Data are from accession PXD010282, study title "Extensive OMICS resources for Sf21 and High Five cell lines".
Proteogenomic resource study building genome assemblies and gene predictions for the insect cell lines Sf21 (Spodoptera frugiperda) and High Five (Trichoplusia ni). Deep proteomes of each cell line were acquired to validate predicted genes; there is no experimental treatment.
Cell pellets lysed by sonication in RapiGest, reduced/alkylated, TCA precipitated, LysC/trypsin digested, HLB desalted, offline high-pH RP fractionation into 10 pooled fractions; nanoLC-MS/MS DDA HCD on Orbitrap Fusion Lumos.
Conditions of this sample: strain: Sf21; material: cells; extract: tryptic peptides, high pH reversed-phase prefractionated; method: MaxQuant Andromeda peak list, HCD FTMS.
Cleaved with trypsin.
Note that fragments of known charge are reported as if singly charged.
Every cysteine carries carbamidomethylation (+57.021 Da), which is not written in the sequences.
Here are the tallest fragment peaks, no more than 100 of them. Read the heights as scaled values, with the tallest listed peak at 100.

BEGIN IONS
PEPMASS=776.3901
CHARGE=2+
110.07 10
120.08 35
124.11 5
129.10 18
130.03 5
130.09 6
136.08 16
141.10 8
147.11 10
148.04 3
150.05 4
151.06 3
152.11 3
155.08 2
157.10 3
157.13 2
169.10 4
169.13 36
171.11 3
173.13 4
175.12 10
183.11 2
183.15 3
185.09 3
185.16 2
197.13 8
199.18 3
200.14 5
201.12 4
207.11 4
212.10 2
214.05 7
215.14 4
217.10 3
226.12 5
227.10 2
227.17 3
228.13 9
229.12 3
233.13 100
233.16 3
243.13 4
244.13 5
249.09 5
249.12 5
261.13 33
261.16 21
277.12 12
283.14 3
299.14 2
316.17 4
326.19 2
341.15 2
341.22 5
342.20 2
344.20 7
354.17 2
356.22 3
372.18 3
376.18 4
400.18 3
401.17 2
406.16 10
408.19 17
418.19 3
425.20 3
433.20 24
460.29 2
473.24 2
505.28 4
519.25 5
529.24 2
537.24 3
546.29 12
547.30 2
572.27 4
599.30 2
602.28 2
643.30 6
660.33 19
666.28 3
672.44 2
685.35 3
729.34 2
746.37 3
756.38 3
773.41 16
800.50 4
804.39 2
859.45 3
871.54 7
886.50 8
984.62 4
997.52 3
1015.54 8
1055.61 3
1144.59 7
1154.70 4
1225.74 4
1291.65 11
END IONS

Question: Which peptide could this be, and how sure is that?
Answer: M[+15.9949]IFEEILNIGDNK
Assignment confidence: secure

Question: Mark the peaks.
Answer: 120.08 (imm(F)), 129.10 (y1-H2O), 130.09 (y1-NH3), 147.11 (y1), 171.11 (int(IG)), 197.13 (b2-CH4SO), 199.18 (int(IL-CO)), 200.14 (int(LN-CO)), 227.17 (int(IL)), 228.13 (int(LN)), 233.13 (a2), 244.13 (y2-NH3), 249.12 (int(FE-CO)), 261.13 (b2), 261.16 (y2), 277.12 (int(FE)), 341.22 (int(ILN)), 344.20 (b3-CH4SO), 354.17 (int(EEI-H2O)), 356.22 (int(EIL)), 372.18 (int(EEI)), 376.18 (y3), 400.18 (int(NIGD)), 406.16 (int(FEE)), 408.19 (b3), 433.20 (y4), 519.25 (int(IFEE)), 537.24 (b4), 546.29 (y5), 602.28 (b5-CH4SO), 643.30 (y6-NH3), 660.33 (y6), 666.28 (b5), 756.38 (y7-NH3), 773.41 (y7), 886.50 (y8), 1015.54 (y9), 1144.59 (y10)

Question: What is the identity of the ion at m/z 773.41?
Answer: The peak at m/z 773.41 belongs to y7, i.e. the last 7 residues (LNIGDNK), charge 1+.

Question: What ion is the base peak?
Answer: At m/z 233.13 the ion is a2, which denotes the first 2 residues (MI), charge 1+, minus CO.

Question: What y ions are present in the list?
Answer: y1, y2, y3, y4, y5, y6, y7, y8, y9 and y10.